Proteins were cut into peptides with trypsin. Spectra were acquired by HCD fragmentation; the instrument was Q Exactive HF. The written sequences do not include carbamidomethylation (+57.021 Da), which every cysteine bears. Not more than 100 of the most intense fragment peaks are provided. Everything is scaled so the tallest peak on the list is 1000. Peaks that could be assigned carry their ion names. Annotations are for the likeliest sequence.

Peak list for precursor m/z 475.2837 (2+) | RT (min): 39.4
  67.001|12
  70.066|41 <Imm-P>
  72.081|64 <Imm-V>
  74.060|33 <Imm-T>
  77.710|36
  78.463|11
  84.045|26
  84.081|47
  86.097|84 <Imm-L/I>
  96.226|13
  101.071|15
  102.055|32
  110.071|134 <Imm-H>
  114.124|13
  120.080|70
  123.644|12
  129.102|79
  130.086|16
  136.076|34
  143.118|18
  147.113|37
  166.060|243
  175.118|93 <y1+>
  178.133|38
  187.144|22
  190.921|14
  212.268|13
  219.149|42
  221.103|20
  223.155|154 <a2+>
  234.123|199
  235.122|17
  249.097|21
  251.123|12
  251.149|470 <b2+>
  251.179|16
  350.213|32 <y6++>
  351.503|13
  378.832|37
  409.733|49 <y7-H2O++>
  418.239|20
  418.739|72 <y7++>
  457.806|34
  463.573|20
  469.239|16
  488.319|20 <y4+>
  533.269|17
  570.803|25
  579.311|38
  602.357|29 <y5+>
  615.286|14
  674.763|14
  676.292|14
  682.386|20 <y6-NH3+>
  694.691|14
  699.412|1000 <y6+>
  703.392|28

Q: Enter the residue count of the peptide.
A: Its length is 8 residues.

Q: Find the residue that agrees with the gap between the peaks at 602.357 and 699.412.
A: The match is proline (P): gap 97.055, residue mass 97.053.

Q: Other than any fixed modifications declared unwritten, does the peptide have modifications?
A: No modification to report.

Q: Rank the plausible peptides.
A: LHPNTVLR
Match probability: 0.99
Lower-ranked matches: none

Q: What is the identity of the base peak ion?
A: The peak at m/z 699.412 is assigned to y6+, which represents the last 6 residues (PNTVLR), charge 1+.

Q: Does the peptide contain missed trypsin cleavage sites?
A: No, none.

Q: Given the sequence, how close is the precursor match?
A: The mass error is +2.5 ppm, as the calculated m/z is 475.2825.

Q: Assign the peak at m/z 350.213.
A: The peak at m/z 350.213 is y6++: the last 6 residues (PNTVLR), charge 2+.